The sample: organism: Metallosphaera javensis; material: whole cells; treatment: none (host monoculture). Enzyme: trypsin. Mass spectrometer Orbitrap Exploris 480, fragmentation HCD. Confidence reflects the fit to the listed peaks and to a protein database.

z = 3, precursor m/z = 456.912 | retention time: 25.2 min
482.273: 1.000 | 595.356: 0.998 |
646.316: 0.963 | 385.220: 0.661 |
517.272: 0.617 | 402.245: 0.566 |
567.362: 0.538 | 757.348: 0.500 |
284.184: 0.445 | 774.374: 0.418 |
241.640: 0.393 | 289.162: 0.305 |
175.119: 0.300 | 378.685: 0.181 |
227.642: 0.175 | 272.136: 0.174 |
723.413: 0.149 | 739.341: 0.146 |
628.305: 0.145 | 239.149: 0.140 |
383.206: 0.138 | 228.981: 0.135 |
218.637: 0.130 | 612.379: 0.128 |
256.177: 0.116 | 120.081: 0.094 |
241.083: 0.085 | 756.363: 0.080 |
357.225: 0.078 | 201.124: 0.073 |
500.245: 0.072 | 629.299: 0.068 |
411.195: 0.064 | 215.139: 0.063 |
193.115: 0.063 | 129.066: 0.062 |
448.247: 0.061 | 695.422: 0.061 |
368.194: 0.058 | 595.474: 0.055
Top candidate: VREPLQEDINR
Probability correct: 0.99
Close rivals: nothing close
Elemental formula: C57H97N19O20
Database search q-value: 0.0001
Observed mass: 1367.714 Da
Residues the ladder does not order: V1-R2
Assigned peaks: b4 at 482.273, b5 at 595.356, y5 at 646.316, b3 at 385.220, y4 at 517.272, y3 at 402.245, a5 at 567.362, y6-NH3 at 757.348, y6 at 774.374, b4++ at 241.640, y2 at 289.162, y1 at 175.119, y6-H2O++ at 378.685, y2-NH3 at 272.136, b6 at 723.413, y5-H2O at 628.305, b2-NH3 at 239.149, REP internal at 383.206, b2 at 256.177, b2-NH3++ at 120.081, y6-H2O at 756.363, a3 at 357.225, y4-NH3 at 500.245, b3++ at 193.115, a6 at 695.422, b3-NH3 at 368.194